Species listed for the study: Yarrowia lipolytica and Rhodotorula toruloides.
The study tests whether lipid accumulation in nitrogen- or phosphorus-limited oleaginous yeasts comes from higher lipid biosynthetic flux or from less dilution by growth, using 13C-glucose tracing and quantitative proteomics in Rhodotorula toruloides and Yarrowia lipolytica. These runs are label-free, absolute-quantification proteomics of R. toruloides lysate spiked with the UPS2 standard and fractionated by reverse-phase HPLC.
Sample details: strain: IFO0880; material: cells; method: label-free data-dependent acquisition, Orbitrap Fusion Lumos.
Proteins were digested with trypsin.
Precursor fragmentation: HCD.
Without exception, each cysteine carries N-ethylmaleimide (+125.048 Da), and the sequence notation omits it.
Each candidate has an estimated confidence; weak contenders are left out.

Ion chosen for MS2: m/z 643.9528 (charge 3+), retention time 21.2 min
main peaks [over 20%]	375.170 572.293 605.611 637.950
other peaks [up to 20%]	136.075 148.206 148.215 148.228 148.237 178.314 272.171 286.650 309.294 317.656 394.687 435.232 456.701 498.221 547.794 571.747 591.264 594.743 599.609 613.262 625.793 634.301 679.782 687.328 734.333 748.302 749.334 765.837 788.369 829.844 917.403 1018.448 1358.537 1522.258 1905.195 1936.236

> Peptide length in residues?
It has 15 residues.

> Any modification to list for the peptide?
The answer is no.

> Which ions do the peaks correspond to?
272.17	y2 +PR
435.23	y3 +Y
572.29	y4 +H
286.65	y4^2+
687.33	y5 +D
788.37	y6 +T
394.69	y6^2+
917.40	y7 +E
1018.45	y8 +T
591.26	y9^2+ +Y
765.84	y12^2+ +PHD
605.61	y14^3+ +QR
634.30	b5
317.66	b5^2+
749.33	b6 +D
375.17	b6^2+
456.70	b7^2+ +Y
571.75	b9^2+ +TE
679.78	b11^2+ +TD
829.84	b13^2+ +HY
498.22	b8-H2O^2+
613.26	b10-H2O^2+
637.95	prec-H2O^3+
136.08	imm(Y)

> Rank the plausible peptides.
DQRPHDYTETDHYPR
Reliability: 99%
Next best: none